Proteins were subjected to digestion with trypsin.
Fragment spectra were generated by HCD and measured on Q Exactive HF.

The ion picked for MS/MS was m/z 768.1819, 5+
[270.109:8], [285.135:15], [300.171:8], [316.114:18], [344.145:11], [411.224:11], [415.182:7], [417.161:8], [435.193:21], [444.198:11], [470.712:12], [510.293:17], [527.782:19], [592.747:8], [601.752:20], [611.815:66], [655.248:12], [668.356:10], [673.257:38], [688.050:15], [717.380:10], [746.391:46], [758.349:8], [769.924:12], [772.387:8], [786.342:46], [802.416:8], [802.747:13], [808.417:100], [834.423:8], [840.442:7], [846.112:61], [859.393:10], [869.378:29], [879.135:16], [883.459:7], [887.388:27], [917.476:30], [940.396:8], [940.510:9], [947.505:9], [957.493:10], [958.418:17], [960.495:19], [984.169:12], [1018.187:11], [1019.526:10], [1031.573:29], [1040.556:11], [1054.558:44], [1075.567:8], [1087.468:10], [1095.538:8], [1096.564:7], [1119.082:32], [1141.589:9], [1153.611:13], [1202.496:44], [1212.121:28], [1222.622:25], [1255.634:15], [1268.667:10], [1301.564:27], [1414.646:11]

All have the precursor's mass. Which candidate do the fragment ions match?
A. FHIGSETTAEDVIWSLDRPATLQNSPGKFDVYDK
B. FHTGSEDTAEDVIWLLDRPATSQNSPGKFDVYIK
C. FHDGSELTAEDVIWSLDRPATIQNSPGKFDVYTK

Candidate C. Series b and y, matched ions: 1 for A, 2 for B and 31 for C.

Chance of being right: 0.99
Fragment ions: 808.42 = y21 3+ | 846.11 = y22 3+ | 786.34 = b7 | 746.39 = y20 3+ | 1202.50 = b11 | 1054.56 = y9 | 673.26 = b6 | 1119.08 = y20 2+ | 917.48 = y24 3+ | 869.38 = b8-H2O | 1212.12 = y21 2+ | 1301.56 = b12 | 887.39 = b8 | 435.19 = b8-H2O 2+ | 601.75 = b11 2+ | 960.50 = y25 3+ | 527.78 = y9 2+ | 316.11 = int. AED | 510.29 = y4 | 958.42 = b9 | 879.14 = y23 3+ | 285.14 = b2 | 1255.63 = y11 | 655.25 = b6-H2O | 984.17 = y26 3+ | 470.71 = b9-H2O 2+ | 344.15 = int. EDV | 444.20 = b8 2+ | 411.22 = y3 | 1414.65 = b13 | 1268.67 = y22 2+ | 1087.47 = b10 | 859.39 = a8 | 717.38 = y19 3+ | 1141.59 = y10 | 417.16 = int. TAED | 592.75 = b11-H2O 2+ | 758.35 = a7 | 1075.57 = y19 2+ | 300.17 = int. IW | 772.39 = y6 | 883.46 = y16 2+ | 415.18 = int. AEDV